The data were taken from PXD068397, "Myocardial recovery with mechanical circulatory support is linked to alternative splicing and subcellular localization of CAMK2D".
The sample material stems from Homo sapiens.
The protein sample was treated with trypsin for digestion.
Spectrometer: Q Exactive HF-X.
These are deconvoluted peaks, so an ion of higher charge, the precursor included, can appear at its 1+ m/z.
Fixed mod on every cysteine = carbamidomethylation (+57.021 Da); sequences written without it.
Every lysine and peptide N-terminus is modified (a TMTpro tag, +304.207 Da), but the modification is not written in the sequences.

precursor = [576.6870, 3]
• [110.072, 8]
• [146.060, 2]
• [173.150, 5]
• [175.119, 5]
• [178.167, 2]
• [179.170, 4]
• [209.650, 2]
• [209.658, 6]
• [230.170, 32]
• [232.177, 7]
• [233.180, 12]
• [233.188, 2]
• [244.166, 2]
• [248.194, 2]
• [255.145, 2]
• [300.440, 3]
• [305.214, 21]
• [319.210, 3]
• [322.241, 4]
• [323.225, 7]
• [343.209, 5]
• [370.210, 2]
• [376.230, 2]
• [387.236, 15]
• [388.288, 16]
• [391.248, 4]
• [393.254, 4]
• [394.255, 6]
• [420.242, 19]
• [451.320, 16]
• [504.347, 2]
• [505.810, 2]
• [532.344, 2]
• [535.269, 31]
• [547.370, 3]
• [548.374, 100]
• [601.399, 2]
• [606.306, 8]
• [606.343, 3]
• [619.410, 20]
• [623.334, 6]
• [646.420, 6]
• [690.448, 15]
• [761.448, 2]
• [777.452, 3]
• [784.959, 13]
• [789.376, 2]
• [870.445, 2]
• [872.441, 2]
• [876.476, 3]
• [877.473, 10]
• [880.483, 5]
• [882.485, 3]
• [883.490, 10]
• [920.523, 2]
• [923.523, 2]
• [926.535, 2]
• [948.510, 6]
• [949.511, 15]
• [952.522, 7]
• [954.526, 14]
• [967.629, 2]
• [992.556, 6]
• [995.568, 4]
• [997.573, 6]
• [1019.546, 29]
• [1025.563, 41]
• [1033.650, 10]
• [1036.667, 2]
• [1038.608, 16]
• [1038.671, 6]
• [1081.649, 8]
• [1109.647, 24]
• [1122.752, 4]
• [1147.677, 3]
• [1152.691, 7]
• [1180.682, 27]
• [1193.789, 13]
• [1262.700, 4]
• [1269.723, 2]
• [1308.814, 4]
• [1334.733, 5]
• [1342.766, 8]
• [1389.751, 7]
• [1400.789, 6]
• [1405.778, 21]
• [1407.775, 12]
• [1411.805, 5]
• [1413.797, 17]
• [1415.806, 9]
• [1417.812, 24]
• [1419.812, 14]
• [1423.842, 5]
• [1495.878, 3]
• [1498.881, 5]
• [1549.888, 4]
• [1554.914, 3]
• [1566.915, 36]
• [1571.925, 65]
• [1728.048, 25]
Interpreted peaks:
451.320  y1
548.374  y2
619.410  y3
690.448  y4
1122.752  y5
1193.789  y6
1308.814  y7
420.242  b1
535.269  b2
606.306  b3
1038.608  b4
1109.647  b5
1180.682  b6
601.399  y3-H2O
1081.649  a5
1152.691  a6
1728.048  parent
646.420  internal AKAA
305.214  tag ion
Top hit: DDAKAAPK
Estimated probability: 99%
Monoisotopic mass: 1727.0399 Da
Intensity explained: 36%
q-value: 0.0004
Source protein: Myosin light chain 3 (MYL3, P08590)
Position in protein: 11-18
Organism: Homo sapiens